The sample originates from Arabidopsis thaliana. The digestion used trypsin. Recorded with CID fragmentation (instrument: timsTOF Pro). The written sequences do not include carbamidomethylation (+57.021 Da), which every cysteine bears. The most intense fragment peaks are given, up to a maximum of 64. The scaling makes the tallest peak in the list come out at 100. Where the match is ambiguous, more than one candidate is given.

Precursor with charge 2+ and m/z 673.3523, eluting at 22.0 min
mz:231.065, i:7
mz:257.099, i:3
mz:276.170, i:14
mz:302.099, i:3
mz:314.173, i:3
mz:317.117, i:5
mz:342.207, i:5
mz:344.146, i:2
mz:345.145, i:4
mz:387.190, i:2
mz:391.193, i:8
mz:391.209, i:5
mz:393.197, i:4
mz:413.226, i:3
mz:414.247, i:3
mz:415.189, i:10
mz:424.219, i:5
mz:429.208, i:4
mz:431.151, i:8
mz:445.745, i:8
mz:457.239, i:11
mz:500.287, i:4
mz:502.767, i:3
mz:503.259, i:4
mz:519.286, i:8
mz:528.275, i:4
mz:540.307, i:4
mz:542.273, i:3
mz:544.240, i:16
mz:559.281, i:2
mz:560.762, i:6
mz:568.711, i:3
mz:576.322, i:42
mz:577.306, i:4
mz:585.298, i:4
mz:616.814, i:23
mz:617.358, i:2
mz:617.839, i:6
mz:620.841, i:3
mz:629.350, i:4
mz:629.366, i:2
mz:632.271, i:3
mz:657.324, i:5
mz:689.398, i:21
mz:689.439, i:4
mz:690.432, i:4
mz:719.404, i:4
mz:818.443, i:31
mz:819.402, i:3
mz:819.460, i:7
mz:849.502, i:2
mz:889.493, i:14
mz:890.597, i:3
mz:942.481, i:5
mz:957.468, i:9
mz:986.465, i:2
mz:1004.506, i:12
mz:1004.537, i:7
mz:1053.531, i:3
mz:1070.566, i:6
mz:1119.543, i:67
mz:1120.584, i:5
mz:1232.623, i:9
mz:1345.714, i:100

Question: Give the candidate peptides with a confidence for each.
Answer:
1. IIDDAELGKDTR (99%)

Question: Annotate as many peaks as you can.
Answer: 276.170 [y2], 302.099 [int DDA], 314.173 [int AEL], 342.207 [b3], 344.146 [int IDD], 391.193 [y3], 415.189 [int IDDA], 457.239 [b4], 502.767 [y9^2], 519.286 [y4], 528.275 [b5], 559.281 [y5-NH3], 576.322 [y5], 577.306 [b11-H2O^2], 616.814 [y11^2], 657.324 [b6], 689.398 [y6], 818.443 [y7], 889.493 [y8], 1004.506 [y9], 1053.531 [b10-NH3], 1070.566 [b10], 1119.543 [y10], 1232.623 [y11], 1345.714 [parent]

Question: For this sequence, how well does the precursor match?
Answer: The m/z should be 673.3515 in theory, so the error is +1.1 ppm.